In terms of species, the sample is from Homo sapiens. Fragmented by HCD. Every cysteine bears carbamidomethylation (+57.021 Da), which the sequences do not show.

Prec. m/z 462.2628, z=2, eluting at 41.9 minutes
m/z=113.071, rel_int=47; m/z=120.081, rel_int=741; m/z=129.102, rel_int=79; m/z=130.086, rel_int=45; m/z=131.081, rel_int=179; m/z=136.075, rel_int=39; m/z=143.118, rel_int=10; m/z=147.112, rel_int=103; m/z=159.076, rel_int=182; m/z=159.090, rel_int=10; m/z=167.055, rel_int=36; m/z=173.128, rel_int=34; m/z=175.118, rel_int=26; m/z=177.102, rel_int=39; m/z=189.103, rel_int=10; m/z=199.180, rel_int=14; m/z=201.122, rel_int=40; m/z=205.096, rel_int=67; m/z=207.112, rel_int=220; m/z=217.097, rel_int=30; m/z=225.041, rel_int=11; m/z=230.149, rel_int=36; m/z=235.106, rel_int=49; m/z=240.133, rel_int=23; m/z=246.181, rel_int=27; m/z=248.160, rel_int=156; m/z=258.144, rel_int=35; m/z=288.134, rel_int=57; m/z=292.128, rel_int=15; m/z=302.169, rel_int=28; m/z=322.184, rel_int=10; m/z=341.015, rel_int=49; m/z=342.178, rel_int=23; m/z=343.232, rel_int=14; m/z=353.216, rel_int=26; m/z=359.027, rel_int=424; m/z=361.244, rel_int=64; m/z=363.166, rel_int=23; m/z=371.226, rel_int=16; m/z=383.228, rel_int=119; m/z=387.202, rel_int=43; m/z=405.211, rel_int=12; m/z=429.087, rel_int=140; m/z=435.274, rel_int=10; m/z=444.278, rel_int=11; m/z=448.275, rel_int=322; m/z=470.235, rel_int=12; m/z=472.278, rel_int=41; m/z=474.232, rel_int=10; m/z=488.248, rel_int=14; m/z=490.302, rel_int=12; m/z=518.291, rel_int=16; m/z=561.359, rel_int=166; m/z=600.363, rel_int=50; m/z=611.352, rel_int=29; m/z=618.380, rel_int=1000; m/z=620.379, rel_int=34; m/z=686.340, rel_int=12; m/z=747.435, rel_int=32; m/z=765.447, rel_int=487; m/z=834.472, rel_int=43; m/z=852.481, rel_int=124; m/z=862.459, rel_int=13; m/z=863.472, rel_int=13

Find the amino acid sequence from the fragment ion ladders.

The 2+ precursor ion, m/z 462.2628, has neutral mass 922.511 Da.

y ladder (C-terminus first), start = water + proton (19.018):
y1 147.112: +128.094 = K
y2 248.160: +101.048 = T
y3 361.244: +113.084 = L/I
y4 448.275: +87.031 = S
y5 561.359: +113.084 = L/I
y6 618.380: +57.021 = G
y7 765.447: +147.067 = F
y8 852.481: +87.034 = S
End of the y ladder to MH+: 71.04 = A

With a proton (1.007) as the starting point, the b ladder from the N-terminus reads:
b2 159.076: +158.069 = possibly A + S, or G + T
b4 363.166: +204.090 = possibly F + G

The match is ASFGISLTK (calculated mass 922.512 Da). Note that the steps do not separate L from I.

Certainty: firm
Assignments:
| m/z | ion |
|---|---|
| 120.081 | imm(F) |
| 129.102 | y1-18 |
| 130.086 | y1-17 |
| 131.081 | a2 |
| 147.112 | y1 |
| 159.076 | b2 |
| 173.128 | IS-28 internal |
| 177.102 | FG-28 internal |
| 201.122 | IS internal |
| 205.096 | FG internal |
| 207.112 | SF-28 internal |
| 217.097 | SF-18 internal |
| 230.149 | y2-18 |
| 235.106 | SF internal |
| 240.133 | GIS-18 internal |
| 248.160 | y2 |
| 258.144 | GIS internal |
| 288.134 | b3-18 |
| 292.128 | SFG internal |
| 302.169 | SLT internal |
| 343.232 | y3-18 |
| 361.244 | y3 |
| 363.166 | b4 |
| 371.226 | GISL internal |
| 383.228 | y7^2 |
| 405.211 | SFGI internal |
| 448.275 | y4 |
| 561.359 | y5 |
| 618.380 | y6 |
| 747.435 | y7-18 |
| 765.447 | y7 |
| 834.472 | y8-18 |
| 852.481 | y8 |